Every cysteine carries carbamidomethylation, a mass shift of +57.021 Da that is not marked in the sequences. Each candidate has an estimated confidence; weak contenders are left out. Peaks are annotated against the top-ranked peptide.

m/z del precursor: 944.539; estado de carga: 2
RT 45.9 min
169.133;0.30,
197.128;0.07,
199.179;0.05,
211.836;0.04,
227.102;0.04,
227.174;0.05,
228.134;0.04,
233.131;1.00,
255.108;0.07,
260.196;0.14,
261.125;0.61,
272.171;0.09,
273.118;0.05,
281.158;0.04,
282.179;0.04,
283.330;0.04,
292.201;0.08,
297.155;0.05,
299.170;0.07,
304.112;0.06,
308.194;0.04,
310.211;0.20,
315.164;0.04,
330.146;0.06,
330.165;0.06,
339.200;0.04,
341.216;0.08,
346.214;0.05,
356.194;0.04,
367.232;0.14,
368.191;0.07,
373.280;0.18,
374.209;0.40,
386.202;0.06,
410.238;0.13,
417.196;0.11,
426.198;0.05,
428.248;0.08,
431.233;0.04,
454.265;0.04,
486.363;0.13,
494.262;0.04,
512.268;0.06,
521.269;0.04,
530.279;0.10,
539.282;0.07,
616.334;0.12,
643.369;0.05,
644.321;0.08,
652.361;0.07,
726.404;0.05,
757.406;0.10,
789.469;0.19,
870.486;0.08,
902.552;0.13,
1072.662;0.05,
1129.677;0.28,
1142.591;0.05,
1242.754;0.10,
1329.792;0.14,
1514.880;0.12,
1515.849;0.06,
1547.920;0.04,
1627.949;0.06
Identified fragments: 233.131 a2, 261.125 b2, 374.209 b3, 1129.677 y11, 310.211 b3-CH4SO, 789.469 y7, 373.280 y3, 367.232 b4-CH4SO, 260.196 y2, 1329.792 y13, 486.363 y4, 902.552 y8, 1514.880 y15, 417.196 internal LSSE, 1242.754 y12, 341.216 internal LGGL, 255.108 internal GQS-H2O, 299.170 internal IGQ, 197.128 b2-CH4SO, 330.165 internal SEI, 386.202 internal IGQS, 304.112 internal SSE, 1627.949 y16, 1072.662 y10, 227.174 internal II, 199.179 internal II-CO, 273.118 internal GQS, 346.214 a3, 228.134 internal LGG, 315.164 internal SLGG, 431.233 b4
Potential peptides: {"M[Oxidation]IIGQSLGGLLSSEILLK": "near certain"}
Molecular formula: C84H150N20O26S
Calculated monoisotopic mass: 1887.0751 Da
Share of listed intensity explained: 68%
Taxon: Flavobacterium johnsoniae
Neutral mass: 1887.063 Da
Order not shown by the fragments: M1-I2, G9-L10, S12-E14, L17-K18

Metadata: In terms of species, the sample is from Flavobacterium johnsoniae UW101. The sample: strain: UW101; material: soluble fraction; extract: SDS-PAGE gel bands, trypsin digest. Protease: trypsin. The instrument in this experiment was Orbitrap Fusion Lumos.